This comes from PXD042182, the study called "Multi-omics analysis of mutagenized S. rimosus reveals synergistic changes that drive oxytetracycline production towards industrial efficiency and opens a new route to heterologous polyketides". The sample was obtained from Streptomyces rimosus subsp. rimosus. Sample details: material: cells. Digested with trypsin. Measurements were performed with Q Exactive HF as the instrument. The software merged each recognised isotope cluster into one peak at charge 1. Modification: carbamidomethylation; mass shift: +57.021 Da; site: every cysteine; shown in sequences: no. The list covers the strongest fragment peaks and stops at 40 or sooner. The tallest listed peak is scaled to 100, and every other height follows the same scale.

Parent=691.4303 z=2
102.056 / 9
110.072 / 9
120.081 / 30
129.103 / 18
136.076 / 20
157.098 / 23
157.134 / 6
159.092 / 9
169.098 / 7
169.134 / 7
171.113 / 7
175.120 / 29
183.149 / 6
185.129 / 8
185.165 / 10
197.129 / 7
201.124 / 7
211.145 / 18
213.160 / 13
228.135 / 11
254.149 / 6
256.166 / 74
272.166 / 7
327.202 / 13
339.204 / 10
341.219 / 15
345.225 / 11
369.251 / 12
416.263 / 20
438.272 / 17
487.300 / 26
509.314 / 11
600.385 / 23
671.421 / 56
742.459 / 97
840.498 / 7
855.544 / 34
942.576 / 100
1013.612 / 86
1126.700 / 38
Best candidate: GVVLASLAALAAGLR - confident
Modified residues: none
Elemental formula: C62H112N18O17
Calculated mass: 1380.8453 Da
Cleavages seen: 12 of 14
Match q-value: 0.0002
Taxon: Streptomyces rimosus
Neutral mass: 1380.846 Da
Order taken from the database: G1-V2, G13-L14
Fragment annotation: {"129.103": "a2", "157.098": "b2", "157.134": "internal LA-CO", "171.113": "internal GL", "175.120": "y1", "185.129": "internal LA", "185.165": "internal VL-CO", "201.124": "internal SL", "213.160": "internal VL", "256.166": "b3", "327.202": "internal AALA", "345.225": "y3", "369.251": "b4", "416.263": "y4", "487.300": "y5", "509.314": "b6-H2O", "600.385": "y6", "671.421": "y7", "742.459": "y8", "855.544": "y9", "942.576": "y10", "1013.612": "y11", "1126.700": "y12"}